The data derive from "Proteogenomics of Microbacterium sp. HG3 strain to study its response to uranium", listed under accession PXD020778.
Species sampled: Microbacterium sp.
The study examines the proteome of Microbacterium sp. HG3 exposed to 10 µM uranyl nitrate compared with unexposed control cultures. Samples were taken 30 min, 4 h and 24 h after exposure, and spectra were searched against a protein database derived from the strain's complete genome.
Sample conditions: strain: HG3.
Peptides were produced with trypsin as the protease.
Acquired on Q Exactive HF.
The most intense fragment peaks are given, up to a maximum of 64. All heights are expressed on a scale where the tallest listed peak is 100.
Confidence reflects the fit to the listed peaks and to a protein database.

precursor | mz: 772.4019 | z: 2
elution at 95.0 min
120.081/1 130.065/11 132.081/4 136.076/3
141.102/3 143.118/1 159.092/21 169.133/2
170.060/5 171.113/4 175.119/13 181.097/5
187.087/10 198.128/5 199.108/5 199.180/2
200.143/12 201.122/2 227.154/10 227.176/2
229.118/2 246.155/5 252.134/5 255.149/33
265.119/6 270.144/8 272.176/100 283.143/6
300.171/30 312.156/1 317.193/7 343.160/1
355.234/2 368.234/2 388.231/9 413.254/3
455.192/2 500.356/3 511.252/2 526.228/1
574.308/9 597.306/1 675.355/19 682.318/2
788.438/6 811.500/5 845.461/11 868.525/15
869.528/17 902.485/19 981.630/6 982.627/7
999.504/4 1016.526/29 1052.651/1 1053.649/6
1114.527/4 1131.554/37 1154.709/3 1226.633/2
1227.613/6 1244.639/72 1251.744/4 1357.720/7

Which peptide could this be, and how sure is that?
1. WILDNGGLTWAAAR | very strong, 99%

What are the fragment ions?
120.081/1 [n/a] 130.065/11 [n/a] 132.081/4 [n/a] 136.076/3 [n/a]
141.102/3 [n/a] 143.118/1 [internal GL-CO] 159.092/21 [imm W] 169.133/2 [n/a]
170.060/5 [n/a] 171.113/4 [internal GL] 175.119/13 [y1] 181.097/5 [n/a]
187.087/10 [n/a] 198.128/5 [n/a] 199.108/5 [n/a] 199.180/2 [internal IL-CO]
200.143/12 [n/a] 201.122/2 [internal LD-CO] 227.154/10 [n/a] 227.176/2 [internal IL]
229.118/2 [internal LD] 246.155/5 [y2] 252.134/5 [n/a] 255.149/33 [n/a]
265.119/6 [n/a] 270.144/8 [n/a] 272.176/100 [a2] 283.143/6 [n/a]
300.171/30 [b2] 312.156/1 [n/a] 317.193/7 [y3] 343.160/1 [internal LDN]
355.234/2 [n/a] 368.234/2 [n/a] 388.231/9 [y4] 413.254/3 [b3]
455.192/2 [n/a] 500.356/3 [n/a] 511.252/2 [n/a] 526.228/1 [n/a]
574.308/9 [y5] 597.306/1 [n/a] 675.355/19 [y6] 682.318/2 [b6-NH3]
788.438/6 [y7] 811.500/5 [n/a] 845.461/11 [y8] 868.525/15 [n/a]
869.528/17 [n/a] 902.485/19 [y9] 981.630/6 [n/a] 982.627/7 [n/a]
999.504/4 [y10-NH3] 1016.526/29 [y10] 1052.651/1 [n/a] 1053.649/6 [n/a]
1114.527/4 [y11-NH3] 1131.554/37 [y11] 1154.709/3 [n/a] 1226.633/2 [y12-H2O]
1227.613/6 [b11] 1244.639/72 [y12] 1251.744/4 [n/a] 1357.720/7 [y13]
Further peaks fit a co-eluting peptide: EYPTAIGPVDLLVR (2+, m/z 771.93): y4 500.356, y7 811.500, y8 868.525, y10 1052.651